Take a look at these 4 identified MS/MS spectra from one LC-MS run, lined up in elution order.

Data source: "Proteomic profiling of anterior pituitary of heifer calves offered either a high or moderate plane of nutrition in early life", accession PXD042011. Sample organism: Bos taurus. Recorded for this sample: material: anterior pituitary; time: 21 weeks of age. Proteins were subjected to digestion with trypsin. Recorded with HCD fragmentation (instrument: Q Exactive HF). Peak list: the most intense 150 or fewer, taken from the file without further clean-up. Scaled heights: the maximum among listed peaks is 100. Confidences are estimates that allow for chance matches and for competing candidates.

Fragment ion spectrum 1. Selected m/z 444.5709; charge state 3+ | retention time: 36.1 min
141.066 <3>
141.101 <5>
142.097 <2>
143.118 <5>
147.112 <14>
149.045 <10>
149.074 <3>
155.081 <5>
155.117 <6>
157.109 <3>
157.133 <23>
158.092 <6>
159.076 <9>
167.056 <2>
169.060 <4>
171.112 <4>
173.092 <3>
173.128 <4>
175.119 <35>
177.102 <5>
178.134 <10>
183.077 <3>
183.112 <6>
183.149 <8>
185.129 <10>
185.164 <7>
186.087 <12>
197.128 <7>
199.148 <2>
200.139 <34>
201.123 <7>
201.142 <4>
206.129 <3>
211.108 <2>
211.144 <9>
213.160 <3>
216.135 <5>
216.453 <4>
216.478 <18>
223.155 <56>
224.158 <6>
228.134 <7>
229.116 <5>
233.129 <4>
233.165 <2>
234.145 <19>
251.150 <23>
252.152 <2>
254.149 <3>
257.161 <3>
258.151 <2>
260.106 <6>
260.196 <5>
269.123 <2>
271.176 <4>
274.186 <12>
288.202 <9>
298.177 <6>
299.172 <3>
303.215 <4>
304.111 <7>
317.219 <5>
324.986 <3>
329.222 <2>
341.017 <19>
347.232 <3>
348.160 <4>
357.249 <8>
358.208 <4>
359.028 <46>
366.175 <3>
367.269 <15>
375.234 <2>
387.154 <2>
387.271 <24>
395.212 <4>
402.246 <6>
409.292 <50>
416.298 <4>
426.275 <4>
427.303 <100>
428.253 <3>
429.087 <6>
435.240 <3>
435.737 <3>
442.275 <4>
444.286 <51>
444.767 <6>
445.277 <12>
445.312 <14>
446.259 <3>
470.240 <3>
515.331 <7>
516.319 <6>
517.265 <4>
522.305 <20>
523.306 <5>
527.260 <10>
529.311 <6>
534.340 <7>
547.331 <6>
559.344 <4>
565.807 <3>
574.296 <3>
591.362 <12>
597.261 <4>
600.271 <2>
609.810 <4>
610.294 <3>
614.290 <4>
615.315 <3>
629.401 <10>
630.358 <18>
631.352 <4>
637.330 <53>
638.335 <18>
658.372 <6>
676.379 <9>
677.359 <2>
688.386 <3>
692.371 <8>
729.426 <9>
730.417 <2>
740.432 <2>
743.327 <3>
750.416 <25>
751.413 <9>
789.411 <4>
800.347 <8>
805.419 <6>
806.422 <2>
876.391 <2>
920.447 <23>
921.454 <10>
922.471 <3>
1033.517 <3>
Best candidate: LANIDEEMLRK 99%
Mods: none | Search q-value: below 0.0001 | Organism: Bos taurus | Measured neutral mass: 1330.691 Da | Order taken from the database: none
Interpreted peaks:
147.112 y1
157.133 a2
185.129 b2
200.139 y3-NH3^2+
271.176 a3
299.172 b3
303.215 y2
416.298 y3
517.265 y8^2+
547.331 y4
574.296 y9^2+
609.810 y10^2+
658.372 y5-H2O
676.379 y5
805.419 y6
806.422 y6 M+1
920.447 y7
921.454 y7 M+1
1033.517 y8
Another precursor seems to contribute: NIRDDEGFIVR (3+), giving y1 175.119, b2 228.134, y2 274.186, y3 387.271, y4 534.340, y5 591.362, b5 614.290, b6 743.327, b7 800.347

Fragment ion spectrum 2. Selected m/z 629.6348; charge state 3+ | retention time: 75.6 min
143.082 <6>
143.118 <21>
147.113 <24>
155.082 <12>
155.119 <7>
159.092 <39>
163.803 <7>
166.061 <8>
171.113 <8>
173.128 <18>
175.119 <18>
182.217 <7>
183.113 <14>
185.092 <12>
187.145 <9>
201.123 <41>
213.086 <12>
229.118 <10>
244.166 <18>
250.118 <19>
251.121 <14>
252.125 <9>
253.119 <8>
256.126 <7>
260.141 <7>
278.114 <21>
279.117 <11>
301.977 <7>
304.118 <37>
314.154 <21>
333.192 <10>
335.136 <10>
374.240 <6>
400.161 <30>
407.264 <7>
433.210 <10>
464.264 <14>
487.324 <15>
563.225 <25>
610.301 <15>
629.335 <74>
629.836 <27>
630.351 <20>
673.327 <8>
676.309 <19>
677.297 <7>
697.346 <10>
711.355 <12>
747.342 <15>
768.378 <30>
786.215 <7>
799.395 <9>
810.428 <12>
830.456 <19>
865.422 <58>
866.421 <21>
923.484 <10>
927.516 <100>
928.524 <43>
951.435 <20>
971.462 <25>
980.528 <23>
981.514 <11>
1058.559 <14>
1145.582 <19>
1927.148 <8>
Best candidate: DFHYIAFGAPGTYNWK 99%
Mods: none | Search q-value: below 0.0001 | Organism: Bos taurus | Measured neutral mass: 1885.883 Da | Order taken from the database: D1-H3, F7-G8, P10-G11, Y13-N14
Interpreted peaks:
147.113 y1
159.092 W immonium
333.192 y2
400.161 b3
433.210 y7^2+
563.225 b4
610.301 y4
676.309 b5
711.355 y5
747.342 b6
865.422 y7
866.421 y7 M+1
951.435 b8

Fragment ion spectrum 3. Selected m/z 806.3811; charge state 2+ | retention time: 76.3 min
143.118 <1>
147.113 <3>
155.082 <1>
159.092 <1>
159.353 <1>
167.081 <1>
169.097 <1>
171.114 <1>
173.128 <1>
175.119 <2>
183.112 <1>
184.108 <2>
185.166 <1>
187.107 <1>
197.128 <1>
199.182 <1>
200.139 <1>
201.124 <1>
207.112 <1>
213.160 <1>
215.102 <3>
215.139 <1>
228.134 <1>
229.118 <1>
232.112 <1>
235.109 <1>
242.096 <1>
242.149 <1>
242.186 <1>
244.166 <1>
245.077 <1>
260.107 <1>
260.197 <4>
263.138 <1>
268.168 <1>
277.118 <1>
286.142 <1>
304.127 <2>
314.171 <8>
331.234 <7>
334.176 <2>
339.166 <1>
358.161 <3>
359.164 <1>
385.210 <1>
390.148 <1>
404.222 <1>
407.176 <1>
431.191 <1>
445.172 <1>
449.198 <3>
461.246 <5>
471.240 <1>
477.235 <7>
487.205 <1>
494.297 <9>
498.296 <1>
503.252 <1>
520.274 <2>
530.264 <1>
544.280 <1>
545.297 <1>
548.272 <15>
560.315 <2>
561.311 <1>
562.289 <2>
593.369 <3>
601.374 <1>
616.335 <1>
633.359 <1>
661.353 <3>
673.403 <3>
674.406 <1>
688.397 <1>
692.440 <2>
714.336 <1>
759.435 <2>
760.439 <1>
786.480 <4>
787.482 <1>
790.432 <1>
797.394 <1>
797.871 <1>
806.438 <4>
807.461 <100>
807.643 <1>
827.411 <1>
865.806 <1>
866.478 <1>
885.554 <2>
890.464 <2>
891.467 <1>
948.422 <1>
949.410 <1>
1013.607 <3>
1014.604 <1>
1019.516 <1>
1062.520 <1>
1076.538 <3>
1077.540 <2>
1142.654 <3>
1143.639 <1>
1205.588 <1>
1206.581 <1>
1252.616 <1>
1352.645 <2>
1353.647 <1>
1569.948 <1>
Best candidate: QMFEGEMASLEALR 90%
Mods: none | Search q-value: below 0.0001 | Organism: Bos taurus | Measured neutral mass: 1610.748 Da | Order taken from the database: Q1-M2, L10-L13
Interpreted peaks:
175.119 y1
232.112 a2
242.096 b2-H2O
260.107 b2
390.148 b3-NH3
407.176 b3
530.264 y10-NH3^2+
601.374 y5
688.397 y6
759.435 y7
760.439 y7 M+1
797.871 parent-NH3^2+
890.464 y8
891.467 y8 M+1
1019.516 y9
1076.538 y10
1077.540 y10 M+1
1205.588 y11
1206.581 y11 M+1
1352.645 y12
1353.647 y12 M+1
Another precursor seems to contribute: LDEIEQVILVGGATR (2+), giving b2 229.118, b3 358.161, y4 404.222, y5 461.246, y6 560.315, y7 673.403, y8 786.480, b7 827.411, y9 885.554, y10 1013.607, y11 1142.654

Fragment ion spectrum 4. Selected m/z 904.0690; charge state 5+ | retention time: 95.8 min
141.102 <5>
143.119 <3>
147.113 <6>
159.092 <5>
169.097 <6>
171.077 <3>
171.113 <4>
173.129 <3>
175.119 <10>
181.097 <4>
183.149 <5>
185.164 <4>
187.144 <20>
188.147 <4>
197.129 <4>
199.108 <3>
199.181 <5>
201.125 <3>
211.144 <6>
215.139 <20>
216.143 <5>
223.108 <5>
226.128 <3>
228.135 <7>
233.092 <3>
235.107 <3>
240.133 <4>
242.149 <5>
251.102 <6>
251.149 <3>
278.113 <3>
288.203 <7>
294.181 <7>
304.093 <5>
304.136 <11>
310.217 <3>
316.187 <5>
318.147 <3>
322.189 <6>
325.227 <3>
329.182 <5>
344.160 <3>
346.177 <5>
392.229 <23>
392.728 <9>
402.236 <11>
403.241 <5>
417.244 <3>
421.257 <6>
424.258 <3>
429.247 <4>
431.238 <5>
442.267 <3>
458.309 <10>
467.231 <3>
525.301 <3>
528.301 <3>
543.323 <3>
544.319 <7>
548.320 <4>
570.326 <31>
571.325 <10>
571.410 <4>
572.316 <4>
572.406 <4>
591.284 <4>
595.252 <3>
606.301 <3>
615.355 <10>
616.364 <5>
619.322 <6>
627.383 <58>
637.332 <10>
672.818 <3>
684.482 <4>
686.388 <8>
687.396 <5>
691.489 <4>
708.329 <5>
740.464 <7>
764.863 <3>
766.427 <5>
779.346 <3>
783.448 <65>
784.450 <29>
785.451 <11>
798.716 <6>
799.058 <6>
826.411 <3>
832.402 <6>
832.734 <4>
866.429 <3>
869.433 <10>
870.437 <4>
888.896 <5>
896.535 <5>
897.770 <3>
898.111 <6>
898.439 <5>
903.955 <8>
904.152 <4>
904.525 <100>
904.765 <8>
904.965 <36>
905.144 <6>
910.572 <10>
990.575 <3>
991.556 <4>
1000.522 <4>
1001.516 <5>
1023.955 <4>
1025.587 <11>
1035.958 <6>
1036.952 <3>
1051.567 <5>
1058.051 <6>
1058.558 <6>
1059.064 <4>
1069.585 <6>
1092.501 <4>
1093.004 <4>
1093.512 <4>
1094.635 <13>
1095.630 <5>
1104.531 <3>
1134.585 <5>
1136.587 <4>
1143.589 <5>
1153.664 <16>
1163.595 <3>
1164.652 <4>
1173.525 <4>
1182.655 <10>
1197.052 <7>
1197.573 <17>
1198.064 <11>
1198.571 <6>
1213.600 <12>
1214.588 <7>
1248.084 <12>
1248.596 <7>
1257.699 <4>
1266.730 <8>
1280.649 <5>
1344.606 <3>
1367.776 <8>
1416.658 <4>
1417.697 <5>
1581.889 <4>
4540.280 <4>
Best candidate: LAHVSEPSTC[Carbamidomethyl]VYALTFETPLVC[Carbamidomethyl]HPHSLLVYPTLPAALQQR 90%
Mods: carbamidomethylation on C10 and carbamidomethylation on C22 | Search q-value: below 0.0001 | Organism: Bos taurus | Measured neutral mass: 4515.309 Da | Order taken from the database: L1-H3, S5-E6, P7-V11, L14-V29, P31-T32
Interpreted peaks:
175.119 y1
240.133 internal-PAA
322.189 b3
392.229 y7^2+
392.728 y7^2+ M+1
421.257 b4
431.238 y3
544.319 y4
548.320 internal-PHSLL
591.284 b11^2+
615.355 y5
616.364 y5 M+1
619.322 b6-H2O
637.332 b6
672.818 b12^2+
686.388 y6
687.396 y6 M+1
708.329 b13^2+
766.427 y7-NH3
783.448 y7
784.450 y7 M+1
785.451 y7 M+2
896.535 y8
1094.635 y10
1095.630 y10 M+1
1257.699 y11
Another precursor seems to contribute: VQTLTLQDGLIPLEIR (2+), giving b2 228.135, y2 288.203, b3 329.182, y3 417.244, b4 442.267, y5 627.383, y6 740.464, y8 910.572, b10 1069.585, y10 1153.664